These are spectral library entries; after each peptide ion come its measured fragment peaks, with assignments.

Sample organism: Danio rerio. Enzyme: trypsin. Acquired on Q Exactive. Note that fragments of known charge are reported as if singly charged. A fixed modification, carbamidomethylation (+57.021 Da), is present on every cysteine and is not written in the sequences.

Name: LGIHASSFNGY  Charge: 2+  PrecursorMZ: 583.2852
101.071|15%
110.072|95% [imm. H]
120.081|89% [imm. F]
129.102|13%
130.065|7%
136.076|100% [imm. Y]
147.113|9%
154.098|13%
155.082|12%
158.092|7%
159.091|40%
165.055|17%
167.093|7%
172.108|18%
173.128|9%
175.086|8%
175.119|20%
182.081|42% [y1]
182.093|14%
185.165|8%
193.098|23%
199.181|6%
200.103|19%
201.124|11%
209.104|10% [internal HA]
219.114|11%
233.165|11%
239.102|33% [y2]
254.149|8%
281.162|11% [b6-H2O++]
282.143|12%
283.111|8%
290.113|23%
299.171|20%
318.108|16%
336.116|9% [y3-NH3]
338.184|12%
379.208|10% [internal GIHA]
390.209|10%
393.262|7% [a4]
421.255|13% [b4]
464.243|6% [b9++]
475.240|13%
492.293|13% [b5]
553.272|26%
572.294|25%
579.323|7% [b6]
587.300|8%
648.346|18% [b7-H2O]
666.356|35% [b7]
683.330|8%
700.348|14%
734.369|9%
753.387|57%
785.431|19% [a8]
795.413|11% [b8-H2O]
813.421|11% [b8]
815.377|8%
866.470|44%
927.464|7% [b9]
965.538|24%
985.478|6%
1102.533|6%
1146.626|25%
Confidence in the match: very strong, 99%

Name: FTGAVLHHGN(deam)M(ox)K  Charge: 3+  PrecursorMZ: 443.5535
101.071|6%
102.055|5%
102.092|3%
103.055|3%
110.071|17% [imm. H]
120.081|100% [imm. F]
129.102|20% [y1-H2O]
130.086|8% [y1-NH3]
136.076|3%
143.118|3%
147.113|14% [y1]
159.076|7%
159.091|5%
159.113|15%
173.128|90%
176.107|37%
180.063|3%
183.113|5%
183.149|3%
185.164|3%
186.091|5%
187.108|3%
197.089|4%
197.128|2%
200.139|6%
201.123|42%
212.139|2%
221.128|26% [a2]
228.134|12% [internal GAV]
230.114|8% [internal TGA]
230.150|9% [y2-CH4SO]
231.114|3% [b2-H2O]
243.095|23%
244.039|4%
244.165|4%
249.123|7% [b2]
275.125|3%
294.148|13% [y2]
310.114|3% [internal HGN(deam)]
329.181|3% [internal TGAV]
342.162|7%
370.661|4% [y6++]
447.174|2% [internal HHGN(deam)]
466.193|5% [y4]
476.734|3% [y8++]
478.277|2%
514.260|2%
539.256|6% [y5-CH4SO]
588.334|2%
603.253|9% [y5]
659.362|5%
676.313|4% [y6-CH4SO]
700.337|5%
740.312|8% [y6]
787.383|6%
789.393|3%
789.400|2% [y7-CH4SO]
853.390|5%
853.399|5% [y7]
887.441|6%
1016.529|12% [y10-CH4SO]
1080.523|19% [y10]
1117.571|5% [y11-CH4SO]
1181.575|7% [y11]
Confidence in the match: very strong, 98%

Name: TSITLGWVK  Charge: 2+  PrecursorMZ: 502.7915
101.071|3%
102.055|4%
102.092|4%
104.053|2%
110.072|7%
116.071|18%
120.081|29%
129.102|17% [y1-H2O]
130.065|4%
130.086|11% [y1-NH3]
136.076|18%
143.081|10%
143.118|5% [internal LG-CO]
145.061|3%
147.113|25% [y1]
157.133|7%
159.091|23% [imm. W]
161.092|52% [a2]
171.077|12% [b2-H2O]
171.112|4% [internal LG]
173.128|21% [internal SI-CO]
175.119|5%
183.149|4%
185.129|3%
187.144|10% [internal IT-CO]
189.087|49% [b2]
197.128|3% [internal IT-H2O]
199.179|4%
200.139|5%
201.123|7% [internal SI]
205.054|5%
205.080|5%
212.139|4%
215.139|18% [internal IT]
233.164|11%
244.109|12% [internal GW]
246.181|23% [y2]
260.196|2%
272.161|2% [internal TLG]
284.160|23% [b3-H2O]
302.171|4% [b3]
343.176|4% [internal GWV]
357.192|8% [internal LGW]
379.233|3%
385.206|4% [b4-H2O]
403.220|5% [b4]
411.232|7%
430.243|11%
432.259|9% [y3]
458.238|11% [internal TLGW]
484.322|2%
489.281|43% [y4]
557.308|5%
571.320|3%
575.310|4%
602.365|30% [y5]
622.328|7%
670.387|2%
703.411|100% [y6]
757.444|2%
816.496|35% [y7]
821.449|4%
903.535|11% [y8]
904.526|4%
Confidence in the match: very strong, 99%